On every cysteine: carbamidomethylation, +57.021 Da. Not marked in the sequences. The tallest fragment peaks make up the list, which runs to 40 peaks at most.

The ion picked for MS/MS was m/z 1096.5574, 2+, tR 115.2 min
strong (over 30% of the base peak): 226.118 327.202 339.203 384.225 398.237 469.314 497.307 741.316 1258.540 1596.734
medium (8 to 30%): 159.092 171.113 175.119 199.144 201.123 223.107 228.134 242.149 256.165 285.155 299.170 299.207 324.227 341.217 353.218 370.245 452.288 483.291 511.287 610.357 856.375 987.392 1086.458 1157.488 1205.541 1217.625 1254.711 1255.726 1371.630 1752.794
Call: VVAGIGVPQITAVMDCYEAAK
Confidence: very high
Chemical formula: C96H158N24O30S2 | Calculated mass: 2191.1017 Da | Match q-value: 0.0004 | Measured neutral mass: 2191.100 Da | Order taken from the database: A3-G4, I5-G6, P8-Q9, M14-D15, C16-K21
What each peak is:
1596.734 y14
497.307 b6
327.202 b4
469.314 a6
339.203 internal PQI
741.316 y6
1258.540 y11
987.392 y8
228.134 internal VAG
610.357 internal PQITAV
199.144 b2
1157.488 y10
341.217 internal VAGI
511.287 internal PQITA
1371.630 y12
1086.458 y9
299.170 internal AGIG
242.149 internal AGI
299.207 a4
201.123 y2-NH3

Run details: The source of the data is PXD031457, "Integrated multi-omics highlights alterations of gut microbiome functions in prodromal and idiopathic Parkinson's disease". Experimental condition: organism: human gut metagenome; material: feces. Digestion protease: trypsin. The mass spectrometer was Q Exactive HF.